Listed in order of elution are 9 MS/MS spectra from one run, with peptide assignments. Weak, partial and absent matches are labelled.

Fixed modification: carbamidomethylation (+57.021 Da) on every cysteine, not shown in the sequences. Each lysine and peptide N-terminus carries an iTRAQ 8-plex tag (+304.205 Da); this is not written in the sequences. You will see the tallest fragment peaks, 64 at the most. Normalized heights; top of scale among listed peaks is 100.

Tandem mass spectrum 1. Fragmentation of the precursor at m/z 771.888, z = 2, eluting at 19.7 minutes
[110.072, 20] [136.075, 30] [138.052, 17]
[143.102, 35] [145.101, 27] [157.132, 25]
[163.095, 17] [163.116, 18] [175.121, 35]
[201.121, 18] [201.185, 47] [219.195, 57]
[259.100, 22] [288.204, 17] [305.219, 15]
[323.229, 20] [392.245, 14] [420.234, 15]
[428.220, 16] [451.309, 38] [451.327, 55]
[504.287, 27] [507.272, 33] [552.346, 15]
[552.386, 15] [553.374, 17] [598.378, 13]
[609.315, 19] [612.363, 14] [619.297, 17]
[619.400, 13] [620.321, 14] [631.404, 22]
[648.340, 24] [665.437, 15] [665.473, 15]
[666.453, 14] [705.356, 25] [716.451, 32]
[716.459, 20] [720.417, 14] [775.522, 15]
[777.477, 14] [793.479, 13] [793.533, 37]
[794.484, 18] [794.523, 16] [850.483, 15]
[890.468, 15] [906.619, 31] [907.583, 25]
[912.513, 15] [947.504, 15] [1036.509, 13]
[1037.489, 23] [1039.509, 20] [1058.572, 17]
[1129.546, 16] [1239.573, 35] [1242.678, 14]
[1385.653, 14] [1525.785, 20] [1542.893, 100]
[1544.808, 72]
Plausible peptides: {"SDGGGVFDITDR": "60%"}
Neutral mass: 1541.761 Da
Assigned peaks:
[110.072, 20](?) [136.075, 30](?) [138.052, 17](?)
[143.102, 35](?) [145.101, 27](?) [157.132, 25](?)
[163.095, 17](?) [163.116, 18](?) [175.121, 35](y1)
[201.121, 18](?) [201.185, 47](?) [219.195, 57](?)
[259.100, 22](?) [288.204, 17](?) [305.219, 15](?)
[323.229, 20](?) [392.245, 14](b1) [420.234, 15](?)
[428.220, 16](?) [451.309, 38](?) [451.327, 55](?)
[504.287, 27](y4) [507.272, 33](b2) [552.346, 15](?)
[552.386, 15](?) [553.374, 17](?) [598.378, 13](?)
[609.315, 19](?) [612.363, 14](?) [619.297, 17](y5)
[619.400, 13](?) [620.321, 14](?) [631.404, 22](?)
[648.340, 24](?) [665.437, 15](?) [665.473, 15](?)
[666.453, 14](?) [705.356, 25](?) [716.451, 32](?)
[716.459, 20](?) [720.417, 14](?) [775.522, 15](?)
[777.477, 14](?) [793.479, 13](?) [793.533, 37](?)
[794.484, 18](?) [794.523, 16](?) [850.483, 15](?)
[890.468, 15](?) [906.619, 31](?) [907.583, 25](?)
[912.513, 15](?) [947.504, 15](?) [1036.509, 13](y10)
[1037.489, 23](?) [1039.509, 20](b8) [1058.572, 17](?)
[1129.546, 16](?) [1239.573, 35](?) [1242.678, 14](?)
[1385.653, 14](?) [1525.785, 20](?) [1542.893, 100](?)
[1544.808, 72](?)

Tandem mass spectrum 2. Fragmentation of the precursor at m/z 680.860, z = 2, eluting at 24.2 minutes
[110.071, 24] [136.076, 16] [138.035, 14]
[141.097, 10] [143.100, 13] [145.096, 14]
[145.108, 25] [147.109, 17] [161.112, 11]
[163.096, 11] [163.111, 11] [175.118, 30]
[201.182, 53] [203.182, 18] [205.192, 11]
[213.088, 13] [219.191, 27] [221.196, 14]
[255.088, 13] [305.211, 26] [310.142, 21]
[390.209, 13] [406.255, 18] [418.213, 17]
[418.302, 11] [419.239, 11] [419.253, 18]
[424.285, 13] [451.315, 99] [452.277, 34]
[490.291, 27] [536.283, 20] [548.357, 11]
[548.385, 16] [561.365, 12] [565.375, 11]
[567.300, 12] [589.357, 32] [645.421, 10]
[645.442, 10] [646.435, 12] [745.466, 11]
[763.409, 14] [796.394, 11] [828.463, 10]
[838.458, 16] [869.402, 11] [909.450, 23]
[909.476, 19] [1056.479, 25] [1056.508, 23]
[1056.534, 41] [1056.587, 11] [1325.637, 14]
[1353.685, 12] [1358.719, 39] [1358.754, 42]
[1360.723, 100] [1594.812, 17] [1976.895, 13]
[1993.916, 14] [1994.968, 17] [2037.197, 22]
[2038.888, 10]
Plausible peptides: {"FIMETPYR": "45%"}
Neutral mass: 1359.705 Da
Assigned peaks:
[110.071, 24](?) [136.076, 16](imm(Y)) [138.035, 14](?)
[141.097, 10](?) [143.100, 13](?) [145.096, 14](?)
[145.108, 25](?) [147.109, 17](?) [161.112, 11](?)
[163.096, 11](?) [163.111, 11](?) [175.118, 30](y1)
[201.182, 53](?) [203.182, 18](?) [205.192, 11](?)
[213.088, 13](?) [219.191, 27](?) [221.196, 14](?)
[255.088, 13](?) [305.211, 26](cleaved tag) [310.142, 21](?)
[390.209, 13](?) [406.255, 18](?) [418.213, 17](y3-NH3)
[418.302, 11](?) [419.239, 11](?) [419.253, 18](?)
[424.285, 13](a1) [451.315, 99](?) [452.277, 34](b1)
[490.291, 27](?) [536.283, 20](y4) [548.357, 11](?)
[548.385, 16](?) [561.365, 12](?) [565.375, 11](b2)
[567.300, 12](?) [589.357, 32](?) [645.421, 10](?)
[645.442, 10](?) [646.435, 12](?) [745.466, 11](?)
[763.409, 14](?) [796.394, 11](?) [828.463, 10](?)
[838.458, 16](?) [869.402, 11](?) [909.450, 23](y7)
[909.476, 19](?) [1056.479, 25](?) [1056.508, 23](?)
[1056.534, 41](?) [1056.587, 11](?) [1325.637, 14](?)
[1353.685, 12](?) [1358.719, 39](?) [1358.754, 42](?)
[1360.723, 100](parent) [1594.812, 17](?) [1976.895, 13](?)
[1993.916, 14](?) [1994.968, 17](?) [2037.197, 22](?)
[2038.888, 10](?)

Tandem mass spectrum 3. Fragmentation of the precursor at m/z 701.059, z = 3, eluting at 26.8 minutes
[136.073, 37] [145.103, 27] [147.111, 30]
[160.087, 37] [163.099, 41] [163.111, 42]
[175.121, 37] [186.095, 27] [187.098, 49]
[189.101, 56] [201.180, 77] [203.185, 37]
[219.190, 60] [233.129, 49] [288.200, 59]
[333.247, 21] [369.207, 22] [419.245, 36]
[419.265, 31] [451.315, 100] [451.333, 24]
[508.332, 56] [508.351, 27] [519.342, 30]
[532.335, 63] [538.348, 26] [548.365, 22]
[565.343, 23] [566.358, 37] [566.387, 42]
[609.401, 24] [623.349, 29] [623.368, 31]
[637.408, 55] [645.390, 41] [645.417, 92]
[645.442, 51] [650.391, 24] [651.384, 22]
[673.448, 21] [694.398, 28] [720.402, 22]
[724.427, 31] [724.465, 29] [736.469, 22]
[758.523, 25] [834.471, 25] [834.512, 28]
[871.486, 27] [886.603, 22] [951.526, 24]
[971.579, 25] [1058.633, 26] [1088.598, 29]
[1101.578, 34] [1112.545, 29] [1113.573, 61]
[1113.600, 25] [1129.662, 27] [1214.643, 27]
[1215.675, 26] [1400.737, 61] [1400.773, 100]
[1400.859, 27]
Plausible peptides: {"TIMLANSAPYINGK": "35%"}
Neutral mass: 2100.155 Da
Assigned peaks:
[136.073, 37](imm(Y)) [145.103, 27](?) [147.111, 30](?)
[160.087, 37](?) [163.099, 41](?) [163.111, 42](?)
[175.121, 37](?) [186.095, 27](?) [187.098, 49](?)
[189.101, 56](?) [201.180, 77](?) [203.185, 37](?)
[219.190, 60](?) [233.129, 49](?) [288.200, 59](?)
[333.247, 21](?) [369.207, 22](?) [419.245, 36](?)
[419.265, 31](?) [451.315, 100](y1) [451.333, 24](?)
[508.332, 56](y2) [508.351, 27](?) [519.342, 30](b2)
[532.335, 63](?) [538.348, 26](?) [548.365, 22](?)
[565.343, 23](?) [566.358, 37](?) [566.387, 42](?)
[609.401, 24](?) [623.349, 29](?) [623.368, 31](?)
[637.408, 55](?) [645.390, 41](?) [645.417, 92](?)
[645.442, 51](?) [650.391, 24](b3) [651.384, 22](?)
[673.448, 21](?) [694.398, 28](?) [720.402, 22](?)
[724.427, 31](?) [724.465, 29](?) [736.469, 22](?)
[758.523, 25](?) [834.471, 25](?) [834.512, 28](b5)
[871.486, 27](?) [886.603, 22](?) [951.526, 24](?)
[971.579, 25](?) [1058.633, 26](?) [1088.598, 29](b8-H2O)
[1101.578, 34](?) [1112.545, 29](?) [1113.573, 61](?)
[1113.600, 25](?) [1129.662, 27](?) [1214.643, 27](?)
[1215.675, 26](?) [1400.737, 61](?) [1400.773, 100](?)
[1400.859, 27](?)

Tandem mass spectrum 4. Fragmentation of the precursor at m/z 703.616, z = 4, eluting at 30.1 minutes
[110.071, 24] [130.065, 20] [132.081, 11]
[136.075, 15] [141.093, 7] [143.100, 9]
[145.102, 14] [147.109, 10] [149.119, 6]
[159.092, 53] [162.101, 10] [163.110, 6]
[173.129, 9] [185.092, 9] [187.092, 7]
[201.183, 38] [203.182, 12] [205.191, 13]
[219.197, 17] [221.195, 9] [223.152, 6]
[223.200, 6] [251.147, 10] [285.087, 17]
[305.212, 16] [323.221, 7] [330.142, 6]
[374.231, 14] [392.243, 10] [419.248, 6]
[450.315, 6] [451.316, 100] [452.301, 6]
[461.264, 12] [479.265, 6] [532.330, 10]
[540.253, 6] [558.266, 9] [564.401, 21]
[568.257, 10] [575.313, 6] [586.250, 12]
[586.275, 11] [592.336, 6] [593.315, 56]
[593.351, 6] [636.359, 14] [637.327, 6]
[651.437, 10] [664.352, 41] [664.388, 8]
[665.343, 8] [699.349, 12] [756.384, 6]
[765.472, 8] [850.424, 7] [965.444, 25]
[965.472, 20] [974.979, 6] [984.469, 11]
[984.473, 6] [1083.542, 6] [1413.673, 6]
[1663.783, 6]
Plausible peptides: no confident match
Neutral mass: 2810.435 Da

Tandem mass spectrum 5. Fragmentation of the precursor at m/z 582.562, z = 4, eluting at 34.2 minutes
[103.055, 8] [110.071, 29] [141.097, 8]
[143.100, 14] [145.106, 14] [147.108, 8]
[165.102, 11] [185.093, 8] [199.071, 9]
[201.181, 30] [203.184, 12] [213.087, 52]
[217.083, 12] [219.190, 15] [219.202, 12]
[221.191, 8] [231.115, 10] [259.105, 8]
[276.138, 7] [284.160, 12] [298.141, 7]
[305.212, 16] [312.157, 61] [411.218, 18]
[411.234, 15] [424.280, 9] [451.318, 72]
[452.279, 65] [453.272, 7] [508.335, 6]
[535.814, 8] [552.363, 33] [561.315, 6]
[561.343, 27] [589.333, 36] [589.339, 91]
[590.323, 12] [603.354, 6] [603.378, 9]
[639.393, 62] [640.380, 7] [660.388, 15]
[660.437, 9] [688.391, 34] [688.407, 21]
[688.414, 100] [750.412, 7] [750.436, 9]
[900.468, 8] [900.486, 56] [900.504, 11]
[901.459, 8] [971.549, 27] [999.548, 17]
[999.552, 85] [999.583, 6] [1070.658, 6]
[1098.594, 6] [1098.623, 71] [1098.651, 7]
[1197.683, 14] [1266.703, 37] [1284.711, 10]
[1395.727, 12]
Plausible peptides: no peptide assigned
Neutral mass: 2326.219 Da

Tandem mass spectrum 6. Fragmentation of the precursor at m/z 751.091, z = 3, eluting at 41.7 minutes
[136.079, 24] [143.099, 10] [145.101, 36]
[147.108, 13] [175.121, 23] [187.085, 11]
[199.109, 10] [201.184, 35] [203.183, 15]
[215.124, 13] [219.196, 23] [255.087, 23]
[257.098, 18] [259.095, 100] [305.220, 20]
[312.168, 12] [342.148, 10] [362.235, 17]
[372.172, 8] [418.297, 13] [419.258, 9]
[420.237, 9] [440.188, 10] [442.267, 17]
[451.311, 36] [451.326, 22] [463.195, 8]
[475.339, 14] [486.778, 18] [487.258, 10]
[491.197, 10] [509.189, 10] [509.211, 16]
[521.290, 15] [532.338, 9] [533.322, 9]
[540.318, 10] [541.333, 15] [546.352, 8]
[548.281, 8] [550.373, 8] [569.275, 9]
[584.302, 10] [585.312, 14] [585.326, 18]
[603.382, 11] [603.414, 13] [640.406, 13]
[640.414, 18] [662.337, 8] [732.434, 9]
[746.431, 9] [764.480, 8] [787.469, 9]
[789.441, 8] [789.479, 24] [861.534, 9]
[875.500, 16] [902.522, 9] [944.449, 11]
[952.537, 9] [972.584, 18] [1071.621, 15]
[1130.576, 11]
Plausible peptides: unidentified
Neutral mass: 2250.251 Da

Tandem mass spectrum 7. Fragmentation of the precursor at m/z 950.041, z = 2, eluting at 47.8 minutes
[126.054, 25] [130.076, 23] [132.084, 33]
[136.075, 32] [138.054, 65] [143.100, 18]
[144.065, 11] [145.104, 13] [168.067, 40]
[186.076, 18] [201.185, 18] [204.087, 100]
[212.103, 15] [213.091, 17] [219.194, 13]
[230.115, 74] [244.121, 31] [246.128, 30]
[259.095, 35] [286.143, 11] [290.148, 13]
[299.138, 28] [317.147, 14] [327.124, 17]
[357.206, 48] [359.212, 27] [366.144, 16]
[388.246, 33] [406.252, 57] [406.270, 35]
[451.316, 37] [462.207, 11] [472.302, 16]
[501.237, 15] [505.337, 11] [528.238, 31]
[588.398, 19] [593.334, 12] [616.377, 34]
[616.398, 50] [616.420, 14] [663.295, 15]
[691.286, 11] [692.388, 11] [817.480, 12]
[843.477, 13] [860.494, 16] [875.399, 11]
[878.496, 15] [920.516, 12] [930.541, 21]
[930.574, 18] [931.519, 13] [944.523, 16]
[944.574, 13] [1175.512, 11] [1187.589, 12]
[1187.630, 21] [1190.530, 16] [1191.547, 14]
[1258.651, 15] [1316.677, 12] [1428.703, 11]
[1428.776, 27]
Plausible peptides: unidentified
Neutral mass: 1898.067 Da

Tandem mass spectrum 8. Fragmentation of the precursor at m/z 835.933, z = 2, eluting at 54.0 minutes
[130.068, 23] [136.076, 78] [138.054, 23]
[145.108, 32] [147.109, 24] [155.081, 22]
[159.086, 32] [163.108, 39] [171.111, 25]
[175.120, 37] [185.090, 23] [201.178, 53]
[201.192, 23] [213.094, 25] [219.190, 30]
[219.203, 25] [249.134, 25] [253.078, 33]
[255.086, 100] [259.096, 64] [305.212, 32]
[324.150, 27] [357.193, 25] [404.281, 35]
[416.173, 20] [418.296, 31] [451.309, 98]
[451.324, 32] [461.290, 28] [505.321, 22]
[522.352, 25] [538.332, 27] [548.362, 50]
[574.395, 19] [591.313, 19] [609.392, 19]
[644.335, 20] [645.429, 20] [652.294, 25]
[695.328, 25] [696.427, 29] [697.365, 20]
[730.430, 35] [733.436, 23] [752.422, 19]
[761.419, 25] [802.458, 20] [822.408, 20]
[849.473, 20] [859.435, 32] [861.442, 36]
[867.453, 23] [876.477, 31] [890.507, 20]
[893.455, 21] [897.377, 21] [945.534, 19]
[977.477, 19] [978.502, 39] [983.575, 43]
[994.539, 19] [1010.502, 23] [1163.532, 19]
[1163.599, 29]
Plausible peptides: none found
Neutral mass: 1669.851 Da

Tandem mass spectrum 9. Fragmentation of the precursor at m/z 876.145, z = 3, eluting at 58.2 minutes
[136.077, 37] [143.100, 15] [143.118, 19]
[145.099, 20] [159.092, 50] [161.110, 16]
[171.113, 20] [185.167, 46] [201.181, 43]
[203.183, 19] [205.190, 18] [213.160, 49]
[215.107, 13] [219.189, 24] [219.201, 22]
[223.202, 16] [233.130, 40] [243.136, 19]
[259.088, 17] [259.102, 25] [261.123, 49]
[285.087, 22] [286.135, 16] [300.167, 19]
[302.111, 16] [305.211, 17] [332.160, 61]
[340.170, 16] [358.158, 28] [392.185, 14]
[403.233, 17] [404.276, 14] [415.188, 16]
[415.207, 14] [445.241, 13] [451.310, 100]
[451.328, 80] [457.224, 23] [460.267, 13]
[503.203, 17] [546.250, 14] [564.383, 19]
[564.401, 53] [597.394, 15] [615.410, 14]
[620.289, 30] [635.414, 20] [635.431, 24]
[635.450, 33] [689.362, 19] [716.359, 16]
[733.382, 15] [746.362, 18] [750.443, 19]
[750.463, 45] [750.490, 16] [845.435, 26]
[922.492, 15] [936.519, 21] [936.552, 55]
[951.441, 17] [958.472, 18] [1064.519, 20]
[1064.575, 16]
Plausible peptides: no peptide assigned
Neutral mass: 2625.413 Da

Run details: This sample is of Arachis hypogaea origin. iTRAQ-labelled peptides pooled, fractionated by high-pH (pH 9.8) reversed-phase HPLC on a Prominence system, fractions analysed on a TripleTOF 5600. Sample conditions: run type: fraction series; material: shell; extract: high-pH reversed-phase peptide fraction; itraq channels: mixed treatment conditions. Proteins were digested with trypsin. Recorded on TripleTOF 5600.